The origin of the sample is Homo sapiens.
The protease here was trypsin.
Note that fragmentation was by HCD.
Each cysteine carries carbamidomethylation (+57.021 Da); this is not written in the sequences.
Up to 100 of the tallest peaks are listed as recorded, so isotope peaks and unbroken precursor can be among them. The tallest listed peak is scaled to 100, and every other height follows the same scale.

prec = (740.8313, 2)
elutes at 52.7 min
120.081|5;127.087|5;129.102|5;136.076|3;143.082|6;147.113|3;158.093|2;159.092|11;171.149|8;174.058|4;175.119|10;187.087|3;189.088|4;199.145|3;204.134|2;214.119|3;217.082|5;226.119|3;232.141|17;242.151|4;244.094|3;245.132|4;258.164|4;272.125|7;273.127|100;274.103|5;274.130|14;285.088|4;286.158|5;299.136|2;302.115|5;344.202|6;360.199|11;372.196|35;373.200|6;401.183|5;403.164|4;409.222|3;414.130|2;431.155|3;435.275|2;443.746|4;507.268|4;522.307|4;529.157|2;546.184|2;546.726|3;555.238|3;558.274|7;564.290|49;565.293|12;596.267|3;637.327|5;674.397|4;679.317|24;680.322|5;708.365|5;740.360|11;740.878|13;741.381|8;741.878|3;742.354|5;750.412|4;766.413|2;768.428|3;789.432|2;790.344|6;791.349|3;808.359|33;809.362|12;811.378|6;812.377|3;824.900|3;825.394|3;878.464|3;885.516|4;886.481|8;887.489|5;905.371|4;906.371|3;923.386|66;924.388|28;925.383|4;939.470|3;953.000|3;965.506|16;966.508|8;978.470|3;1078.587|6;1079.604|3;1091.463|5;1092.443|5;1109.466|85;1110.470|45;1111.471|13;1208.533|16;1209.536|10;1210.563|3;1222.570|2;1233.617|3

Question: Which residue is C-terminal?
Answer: Arginine (R)

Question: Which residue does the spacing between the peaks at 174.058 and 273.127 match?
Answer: That is a gap of 99.069, so it matches valine (V) (residue mass 99.068).

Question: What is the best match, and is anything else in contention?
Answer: (ac)-MVVWDEDGFQGR
Certainty: 0.99
Other possibilities: none close

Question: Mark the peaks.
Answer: imm F (120.081) | y1-NH3 (158.093) | imm W (159.092) | VV-CO internal (171.149) | b1 (174.058) | y1 (175.119) | VV internal (199.145) | y2 (232.141) | a2 (245.132) | b2 (273.127) | b2 13C (274.130) | VW internal (286.158) | WD internal (302.115) | a3 (344.202) | y3 (360.199) | b3 (372.196) | b3 13C (373.200) | VWD internal (401.183) | WDE internal (431.155) | y4 (507.268) | WDED internal (546.184) | y9-NH3 2+ (546.726) | y9 2+ (555.238) | b4 (558.274) | y5 (564.290) | y5 13C (565.293) | y6 (679.317) | y6 13C (680.322) | y7-H2O (790.344) | y7-H2O 13C (791.349) | y7 (808.359) | y7 13C (809.362) | y8-H2O (905.371) | y8-H2O 13C (906.371) | y8 (923.386) | y8 13C (924.388) | y8 13C2 (925.383) | y9-H2O (1091.463) | y9-NH3 (1092.443) | y9 (1109.466) | y9 13C (1110.470) | y9 13C2 (1111.471) | y10 (1208.533) | y10 13C (1209.536)

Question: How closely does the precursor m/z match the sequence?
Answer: m/z (calc) = 740.8299; error = +1.9 ppm.

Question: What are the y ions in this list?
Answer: y1, y2, y3, y4, y5, y6, y7, y8, y9 and y10.

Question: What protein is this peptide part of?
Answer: Beta-crystallin A4 (CRYBA4, P53673), residues 14 to 25.

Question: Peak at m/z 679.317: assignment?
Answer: m/z 679.317 is y6: the last 6 residues (DGFQGR), charge 1+.